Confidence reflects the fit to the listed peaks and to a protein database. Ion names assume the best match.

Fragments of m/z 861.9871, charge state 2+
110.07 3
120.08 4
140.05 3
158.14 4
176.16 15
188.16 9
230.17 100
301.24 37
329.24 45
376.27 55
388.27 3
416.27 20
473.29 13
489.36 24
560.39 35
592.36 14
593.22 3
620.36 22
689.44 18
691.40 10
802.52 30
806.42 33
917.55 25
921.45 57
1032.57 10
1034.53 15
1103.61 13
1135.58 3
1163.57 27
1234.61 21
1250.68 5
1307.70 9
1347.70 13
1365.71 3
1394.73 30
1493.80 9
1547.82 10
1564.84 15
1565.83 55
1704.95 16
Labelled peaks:
Imm-F	120.08
intact tag	230.17
a1	301.24
b1	329.24
y1	376.27
a2	388.27
b2	416.27
b3	473.29
y2	489.36
y3	560.39
a4	592.36
b4	620.36
y4	689.44
b5	691.40
y5	802.52
b6	806.42
y6	917.55
b7	921.45
y7	1032.57
b8	1034.53
y8	1103.61
a9	1135.58
b9	1163.57
b10	1234.61
y9	1250.68
y10	1307.70
b11	1347.70
y11	1394.73
Proposed peptide: (tmt)-VSGFADDIEALK(tmt) (99%)
Modifications: a TMT 6/10/11-plex tag on the N-terminus and a TMT 6/10/11-plex tag on K12; Calculated monoisotopic mass: 1721.9605 Da; Precursor mass error: -0.5 ppm; Backbone bonds with an ion: 11 of 11; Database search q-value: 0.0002; Order taken from the database: none

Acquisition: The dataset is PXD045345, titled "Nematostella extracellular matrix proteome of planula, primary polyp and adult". Material from Nematostella vectensis was analysed. The sample: material: decellularized mesoglea (extracellular matrix). Protease used: trypsin. Instrument of acquisition: Q Exactive.